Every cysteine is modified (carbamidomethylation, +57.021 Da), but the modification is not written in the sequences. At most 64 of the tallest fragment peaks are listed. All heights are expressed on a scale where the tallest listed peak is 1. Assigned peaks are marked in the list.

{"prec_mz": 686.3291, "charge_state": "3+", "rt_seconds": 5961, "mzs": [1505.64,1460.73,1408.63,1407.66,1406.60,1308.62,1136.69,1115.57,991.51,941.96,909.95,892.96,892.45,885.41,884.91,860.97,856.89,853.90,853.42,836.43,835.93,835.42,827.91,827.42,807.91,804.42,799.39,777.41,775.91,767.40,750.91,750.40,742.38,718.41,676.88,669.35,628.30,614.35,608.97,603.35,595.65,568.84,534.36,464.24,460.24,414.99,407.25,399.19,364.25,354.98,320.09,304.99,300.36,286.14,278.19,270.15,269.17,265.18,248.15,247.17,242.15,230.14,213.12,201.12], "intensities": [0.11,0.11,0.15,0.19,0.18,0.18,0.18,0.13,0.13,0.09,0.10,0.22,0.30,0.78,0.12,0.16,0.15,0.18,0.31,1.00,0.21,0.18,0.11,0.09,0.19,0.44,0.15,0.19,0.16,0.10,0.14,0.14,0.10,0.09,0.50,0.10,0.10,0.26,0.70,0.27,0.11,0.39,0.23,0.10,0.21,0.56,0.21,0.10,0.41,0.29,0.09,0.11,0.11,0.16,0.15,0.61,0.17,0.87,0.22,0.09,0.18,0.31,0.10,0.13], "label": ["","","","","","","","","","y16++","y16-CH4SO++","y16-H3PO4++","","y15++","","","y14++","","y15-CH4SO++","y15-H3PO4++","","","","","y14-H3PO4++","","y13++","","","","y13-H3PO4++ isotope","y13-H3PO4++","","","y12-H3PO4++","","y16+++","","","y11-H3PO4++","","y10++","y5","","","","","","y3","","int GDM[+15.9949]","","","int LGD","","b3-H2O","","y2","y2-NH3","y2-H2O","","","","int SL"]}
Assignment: SSLGDM[+15.9949]FS[+79.9663]PIR[+6.0201]DDAVVNK[+4.0251], secure
Modified residues: oxidation on M6, phosphorylation on S8, a heavy SILAC label on R11 and a SILAC label on K18; Elemental formula: C77[13C]6H132[2H]4N23O33PS; Source protein: Protein NEDD1 (NEDD1, Q8NHV4); Location: 404-421; Organism: Homo sapiens; Residues whose order the peaks leave open: M6-S8, P9-D13, A14-V15, N17-K18

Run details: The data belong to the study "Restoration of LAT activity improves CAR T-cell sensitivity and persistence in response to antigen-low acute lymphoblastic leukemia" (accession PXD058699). The sample originates from Homo sapiens. Sample details: strain: Jurkat (CD22BBz CAR clone) co-incubated with NALM6; material: cells; time: 15 min co-incubation; extract: phosphopeptides (TiO2 and Fe-NTA enrichment); fraction: high pH fraction 11. Enzyme used for proteolysis: trypsin. Spectra were recorded on Q Exactive HF-X using HCD fragmentation.